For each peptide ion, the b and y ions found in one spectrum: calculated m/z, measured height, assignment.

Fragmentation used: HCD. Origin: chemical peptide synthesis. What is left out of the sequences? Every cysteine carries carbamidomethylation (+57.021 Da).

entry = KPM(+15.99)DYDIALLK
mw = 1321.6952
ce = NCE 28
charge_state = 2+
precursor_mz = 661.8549
147.113|74[y1]  226.155|12[b2]  260.197|100[y2]  373.190|2[b3]  373.281|26[y3]  440.199|8[b7²⁺]
444.318|11[y4]  475.718|23[b8²⁺]  488.217|7[b4]  532.260|13[b9²⁺]  557.402|26[y5]  588.802|4[b10²⁺]
597.807|90[y10²⁺]  651.281|3[b5]  672.429|3[y6]  766.308|30[b6]  835.492|8[y7]  879.392|23[b7]
950.429|75[b8]  1063.513|93[b9]  1097.555|9[y9]  1176.597|36[b10]  1194.608|23[y10]
END

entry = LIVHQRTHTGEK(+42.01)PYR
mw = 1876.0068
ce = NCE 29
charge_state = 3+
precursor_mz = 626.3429
175.119|2[y1]  227.175|26[b2]  435.235|3[y3]  463.303|2[b4]  493.288|7[b8²⁺]  543.812|2[b9²⁺]
605.341|4[y4]  636.844|2[b11²⁺]  643.834|6[y10²⁺]  707.863|46[y11²⁺]  721.897|6[b12²⁺]  734.383|2[y5]
776.392|80[y12²⁺]  791.405|10[y6]  825.927|100[y13²⁺]  882.469|10[y14²⁺]  892.452|14[y7]
END

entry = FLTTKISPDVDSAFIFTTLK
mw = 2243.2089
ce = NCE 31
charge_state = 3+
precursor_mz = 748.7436
147.113|11[y1]  260.197|15[y2]  261.160|70[b2]  361.245|23[y3]  362.207|12[b3]  435.260|6[y7²⁺]
462.292|37[y4]  463.255|4[b4]  502.277|4[b9²⁺]  551.811|7[b10²⁺]  591.350|17[b5]  609.361|93[y5]
652.840|10[b12²⁺]  688.359|3[b13²⁺]  704.434|23[b6]  722.445|73[y6]  727.382|5[y13²⁺]  761.893|3[b14²⁺]
791.466|31[b7]  827.440|1[y15²⁺]  869.513|100[y7]  891.488|4[y16²⁺]  940.550|33[y8]  942.012|1[y17²⁺]
992.536|14[y18²⁺]  993.017|17[b18²⁺]  1003.546|41[b9]  1027.582|36[y9]  1049.078|2[y19²⁺]  1102.614|9[b10]
1142.609|35[y10]  1217.641|6[b11]  1241.678|4[y11]  1356.705|2[y12]  1375.710|5[b13]  1453.757|8[y13]
1522.779|4[b14]  1540.789|6[y14]  1653.873|1[y15]
END

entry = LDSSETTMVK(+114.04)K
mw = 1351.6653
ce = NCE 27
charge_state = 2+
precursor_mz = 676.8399
147.113|29[y1]  229.118|60[b2]  316.150|22[b3]  389.251|37[y2]  488.319|30[y3]  532.225|6[b5]
562.784|32[y9²⁺]  619.360|35[y4]  620.298|26[y10²⁺]  633.273|7[b6]  720.407|60[y5]  821.455|100[y6]
950.498|47[y7]  1037.530|44[y8]  1124.562|72[y9]  1206.567|14[b10]  1239.589|27[y10]
END

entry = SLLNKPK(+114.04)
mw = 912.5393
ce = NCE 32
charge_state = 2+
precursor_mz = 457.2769
201.123|31[b2]  261.156|4[y1]  314.207|2[b3]  357.219|3[y5²⁺]  358.208|100[y2]  486.303|18[y3]
600.346|30[y4]  713.430|46[y5]
END

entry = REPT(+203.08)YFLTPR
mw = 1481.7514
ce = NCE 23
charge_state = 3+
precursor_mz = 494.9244
175.119|5[y1]  272.172|22[y2]  286.151|23[b2]  317.190|22[y5²⁺]  373.219|73[y3]  398.721|5[y6²⁺]
486.303|100[y4]  633.372|65[y5]  796.435|14[y6]
END